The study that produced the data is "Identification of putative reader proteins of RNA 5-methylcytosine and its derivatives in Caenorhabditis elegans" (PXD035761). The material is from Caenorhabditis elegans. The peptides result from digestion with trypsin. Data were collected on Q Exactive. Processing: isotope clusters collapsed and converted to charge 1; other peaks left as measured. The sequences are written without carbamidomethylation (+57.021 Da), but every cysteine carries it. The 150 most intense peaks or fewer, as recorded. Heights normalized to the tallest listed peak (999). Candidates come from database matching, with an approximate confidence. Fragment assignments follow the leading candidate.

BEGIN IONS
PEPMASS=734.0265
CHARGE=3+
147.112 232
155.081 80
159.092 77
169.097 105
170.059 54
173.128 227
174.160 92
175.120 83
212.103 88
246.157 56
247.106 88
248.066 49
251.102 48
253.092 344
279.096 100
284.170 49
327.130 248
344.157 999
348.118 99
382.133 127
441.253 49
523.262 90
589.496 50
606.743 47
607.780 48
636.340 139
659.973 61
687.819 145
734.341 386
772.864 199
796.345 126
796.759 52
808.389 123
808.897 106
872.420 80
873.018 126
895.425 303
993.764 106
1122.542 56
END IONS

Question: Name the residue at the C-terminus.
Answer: Asparagine, symbol N.

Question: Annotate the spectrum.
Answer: y3 (247.106) | y4 (344.157) | b2 (253.092) | b3 (382.133) | b7 (796.345) | b8 (895.425) | b10 (1122.542) | b12 2+ (687.819) | b14 2+ (772.864) | b15 2+ (808.389) | b16 2+ (872.420) | y4-NH3 (327.130) | int(PG) (155.081) | int(PGG) (212.103) | b15 2+ iso1 (808.897)

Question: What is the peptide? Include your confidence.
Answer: DHESDLVVLNHDIGAQLPGGN, probability 0.99

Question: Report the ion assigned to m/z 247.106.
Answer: m/z 247.106 is y3: the last 3 residues (GGN), charge 1+.

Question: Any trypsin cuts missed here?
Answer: Missed cleavages: none.